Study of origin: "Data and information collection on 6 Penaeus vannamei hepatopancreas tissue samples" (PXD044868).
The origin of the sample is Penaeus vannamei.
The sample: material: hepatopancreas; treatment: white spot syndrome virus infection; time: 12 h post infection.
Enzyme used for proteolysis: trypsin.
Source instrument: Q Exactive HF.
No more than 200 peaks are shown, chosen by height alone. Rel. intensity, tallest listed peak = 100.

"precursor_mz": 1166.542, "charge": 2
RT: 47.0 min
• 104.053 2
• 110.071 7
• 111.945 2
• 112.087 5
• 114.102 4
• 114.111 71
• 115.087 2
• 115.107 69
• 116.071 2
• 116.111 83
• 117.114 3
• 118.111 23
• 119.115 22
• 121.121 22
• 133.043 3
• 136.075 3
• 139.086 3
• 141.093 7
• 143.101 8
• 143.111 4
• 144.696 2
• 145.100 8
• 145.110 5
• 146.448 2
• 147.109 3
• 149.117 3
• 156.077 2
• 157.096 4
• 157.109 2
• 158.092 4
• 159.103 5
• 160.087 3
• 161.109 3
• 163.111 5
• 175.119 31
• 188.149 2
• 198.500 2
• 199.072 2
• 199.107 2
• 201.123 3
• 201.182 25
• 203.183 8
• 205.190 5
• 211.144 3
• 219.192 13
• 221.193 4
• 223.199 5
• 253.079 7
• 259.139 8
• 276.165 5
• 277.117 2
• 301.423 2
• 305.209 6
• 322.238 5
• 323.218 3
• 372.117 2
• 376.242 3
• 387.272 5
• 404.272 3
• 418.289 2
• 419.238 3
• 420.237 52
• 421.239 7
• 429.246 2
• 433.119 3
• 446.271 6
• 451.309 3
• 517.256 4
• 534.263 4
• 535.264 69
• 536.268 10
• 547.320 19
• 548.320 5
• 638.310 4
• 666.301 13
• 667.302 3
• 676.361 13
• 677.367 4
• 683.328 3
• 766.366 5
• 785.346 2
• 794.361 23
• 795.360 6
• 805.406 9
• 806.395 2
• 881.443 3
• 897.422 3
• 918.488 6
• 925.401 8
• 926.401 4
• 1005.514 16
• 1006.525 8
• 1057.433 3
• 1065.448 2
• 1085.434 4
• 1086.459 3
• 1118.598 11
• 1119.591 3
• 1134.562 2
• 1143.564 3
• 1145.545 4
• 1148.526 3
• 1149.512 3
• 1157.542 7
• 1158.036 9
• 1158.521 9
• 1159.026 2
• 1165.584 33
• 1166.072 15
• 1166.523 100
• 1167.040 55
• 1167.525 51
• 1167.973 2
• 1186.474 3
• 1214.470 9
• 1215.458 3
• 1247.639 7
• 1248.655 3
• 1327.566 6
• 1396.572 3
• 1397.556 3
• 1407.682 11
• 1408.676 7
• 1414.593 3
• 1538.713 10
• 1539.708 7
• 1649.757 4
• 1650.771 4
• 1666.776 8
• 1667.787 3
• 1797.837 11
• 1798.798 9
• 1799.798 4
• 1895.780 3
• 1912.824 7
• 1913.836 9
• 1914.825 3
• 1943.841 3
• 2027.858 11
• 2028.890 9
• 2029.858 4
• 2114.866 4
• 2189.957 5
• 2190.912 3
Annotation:
175.119,y1 +R
276.165,y2 +T
446.271,y4 +GL
547.320,y5 +T
676.361,y6 +E
805.406,y7 +E
918.488,y8 +L
1005.514,y9 +S
1118.598,y10 +L
1247.639,y11 +E
1407.682,y12 +C[Carbamidomethyl]
1538.713,y13 +M
1666.776,y14 +Q
1797.837,y15 +M
1912.824,y16 +D
420.237,b1 +[iTRAQ8plex]-D
535.264,b2 +D
666.301,b3 +M
794.361,b4 +Q
925.401,b5 +M
1085.434,b6 +C[Carbamidomethyl]
1214.470,b7 +E
1327.566,b8 +L
1414.593,b9 +S
1943.841,b14
157.109,y1-H2O
158.092,y1-NH3
259.139,y2-NH3
429.246,y4-NH3
1649.757,y14-NH3
1895.780,y16-NH3
517.256,b2-H2O
1396.572,b9-H2O
1397.556,b9-NH3
638.310,a3
766.366,a4
1057.433,a6
1186.474,a7
1157.542,precursor-H2O(2+)
201.123,LS internal
104.053,Imm-M
112.087,Imm-R-NH3
133.043,Imm-C(cam)
305.209,intact tag
114.102,reporter
114.111,reporter
115.107,reporter
116.111,reporter
117.114,reporter
118.111,reporter
119.115,reporter
121.121,reporter
421.239,b1 13C
536.268,b2 13C
548.320,y5 13C
667.302,b3 13C
677.367,y6 13C
795.360,b4 13C
926.401,b5 13C
1006.525,y9 13C
1119.591,y10 13C
1158.036,precursor-H2O(2+) 13C
1408.676,y12 13C
1539.708,y13 13C
1650.771,y14-NH3 13C
1667.787,y14 13C
1913.836,y16 13C
1914.825,y16 13C2
Sequences that fit:
- [iTRAQ8plex]-DDMQMC[Carbamidomethyl]ELSLEETGLTR	secure
Mods: an iTRAQ 8-plex tag on the N-terminus and carbamidomethylation on C6 | Formula: C87[13C]7H158N25[15N]O36S3 | Bonds covered: 16 of 16 | Source protein: Putative myosin heavy chain 95F isoform X2 (C7M84_005682, A0A423TH04) | Residues: 75-91 | Organism: Penaeus vannamei | Observed mass: 2331.069 Da | Order not shown by the fragments: none